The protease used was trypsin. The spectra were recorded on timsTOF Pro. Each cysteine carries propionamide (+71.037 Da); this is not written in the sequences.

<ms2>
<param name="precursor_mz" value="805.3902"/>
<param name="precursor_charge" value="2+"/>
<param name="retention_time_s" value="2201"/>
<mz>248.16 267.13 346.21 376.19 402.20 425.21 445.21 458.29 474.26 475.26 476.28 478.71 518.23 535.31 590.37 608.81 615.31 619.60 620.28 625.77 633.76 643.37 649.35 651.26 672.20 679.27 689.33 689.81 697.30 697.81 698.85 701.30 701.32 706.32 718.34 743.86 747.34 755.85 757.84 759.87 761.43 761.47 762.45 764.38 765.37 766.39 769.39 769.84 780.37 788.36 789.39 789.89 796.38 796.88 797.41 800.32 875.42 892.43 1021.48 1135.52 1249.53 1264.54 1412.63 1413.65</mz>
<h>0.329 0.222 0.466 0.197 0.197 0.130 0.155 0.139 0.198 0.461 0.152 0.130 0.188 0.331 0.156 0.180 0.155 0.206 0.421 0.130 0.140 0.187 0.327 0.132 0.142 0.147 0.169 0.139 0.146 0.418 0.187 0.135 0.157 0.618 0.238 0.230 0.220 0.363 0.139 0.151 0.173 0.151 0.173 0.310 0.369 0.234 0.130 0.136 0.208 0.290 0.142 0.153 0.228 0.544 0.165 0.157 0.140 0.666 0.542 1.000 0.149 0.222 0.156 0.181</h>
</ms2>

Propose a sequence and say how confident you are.
1. VVFENEQDNSSLTK | 99%

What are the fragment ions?
| m/z | ion |
|---|---|
| 248.16 | y2 |
| 346.21 | b3 |
| 376.19 | internal VFE |
| 402.20 | internal NSSL |
| 475.26 | b4 |
| 535.31 | y5 |
| 649.35 | y6 |
| 697.81 | y12-NH3(2+) |
| 701.32 | b6-NH3 |
| 706.32 | y12(2+) |
| 718.34 | b6 |
| 755.85 | y13(2+) |
| 764.38 | y7 |
| 796.38 | p-H2O(2+) |
| 892.43 | y8 |
| 1021.48 | y9 |
| 1135.52 | y10 |
| 1249.53 | b11 |

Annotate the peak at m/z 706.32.
The ion y12(2+) accounts for m/z 706.32: the last 12 residues (FENEQDNSSLTK), charge 2+.